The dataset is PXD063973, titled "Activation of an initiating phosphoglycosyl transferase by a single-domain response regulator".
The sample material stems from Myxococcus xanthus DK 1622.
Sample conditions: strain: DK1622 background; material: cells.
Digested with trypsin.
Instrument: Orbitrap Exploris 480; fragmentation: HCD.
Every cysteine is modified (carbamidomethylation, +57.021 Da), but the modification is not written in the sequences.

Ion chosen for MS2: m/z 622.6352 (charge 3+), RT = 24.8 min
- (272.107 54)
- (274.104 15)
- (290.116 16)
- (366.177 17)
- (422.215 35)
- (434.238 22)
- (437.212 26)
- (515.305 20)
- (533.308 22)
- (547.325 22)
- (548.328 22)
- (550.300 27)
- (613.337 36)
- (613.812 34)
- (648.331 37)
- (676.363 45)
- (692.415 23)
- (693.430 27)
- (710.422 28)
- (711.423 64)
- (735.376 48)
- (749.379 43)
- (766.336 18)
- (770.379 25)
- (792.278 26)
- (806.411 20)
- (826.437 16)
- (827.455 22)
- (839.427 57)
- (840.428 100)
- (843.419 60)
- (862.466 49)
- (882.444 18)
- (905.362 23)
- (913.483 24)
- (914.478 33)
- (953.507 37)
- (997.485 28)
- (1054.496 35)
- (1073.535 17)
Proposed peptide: VGSDSACDLVLTDATVSR
Estimated probability: 0.90
Alternatives: none close
PTMs: only the fixed ones
Formula: C75H128N22O31S
Precursor mass error: +0.1 ppm
Bonds covered: 6 of 17
Residues whose order the peaks leave open: V1-D8, A14-R18
Assignments: 533.308: y5; 648.331: y6; 749.379: y7; 862.466: y8; 792.278: b8; 905.362: b9